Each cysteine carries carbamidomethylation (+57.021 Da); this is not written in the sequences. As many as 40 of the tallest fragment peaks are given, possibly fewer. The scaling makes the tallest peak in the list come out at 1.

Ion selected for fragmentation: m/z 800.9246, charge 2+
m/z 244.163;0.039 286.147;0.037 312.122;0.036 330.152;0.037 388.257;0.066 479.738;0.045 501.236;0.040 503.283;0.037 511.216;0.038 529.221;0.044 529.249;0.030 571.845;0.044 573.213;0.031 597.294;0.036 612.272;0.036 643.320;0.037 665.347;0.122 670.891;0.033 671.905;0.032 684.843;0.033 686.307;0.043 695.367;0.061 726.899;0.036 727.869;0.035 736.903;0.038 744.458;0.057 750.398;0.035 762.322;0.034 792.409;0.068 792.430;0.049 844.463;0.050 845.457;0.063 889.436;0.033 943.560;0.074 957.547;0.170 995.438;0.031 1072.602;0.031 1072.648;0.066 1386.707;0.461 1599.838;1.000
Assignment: TIGPCEQALKDAGLK 0.99
Formula: C68H117N19O23S
Mass error: +3.5 ppm
Share of listed intensity explained: 32%
From protein: Chaperone protein DnaK (dnaK, P20442)
Protein positions: 311-325
Neutral mass: 1599.835 Da
Order not fixed by the main ion series: P4-C5, Q7-A8, L9-K10, A12-L14
Peak assignments: 388.257 -> y4, 503.283 -> y5, 744.458 -> y7, 943.560 -> y9, 1072.602 -> y10, 665.347 -> y12^2, 1386.707 -> y13, 750.398 -> y14^2, 529.249 -> b5, 727.869 -> b14^2, 244.163 -> a3, 792.409 -> prec-NH3^2

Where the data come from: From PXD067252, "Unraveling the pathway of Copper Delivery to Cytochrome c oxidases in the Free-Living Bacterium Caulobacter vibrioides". Source organism: Caulobacter vibrioides NA1000. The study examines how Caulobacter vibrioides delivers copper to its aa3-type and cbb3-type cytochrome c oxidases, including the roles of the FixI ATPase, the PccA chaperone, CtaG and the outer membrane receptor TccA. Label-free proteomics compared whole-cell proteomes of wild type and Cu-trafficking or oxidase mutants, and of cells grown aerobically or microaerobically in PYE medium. Sample details: strain: NA1000; material: whole cells. Digestion enzyme: trypsin. Mass spectrometer: timsTOF Pro.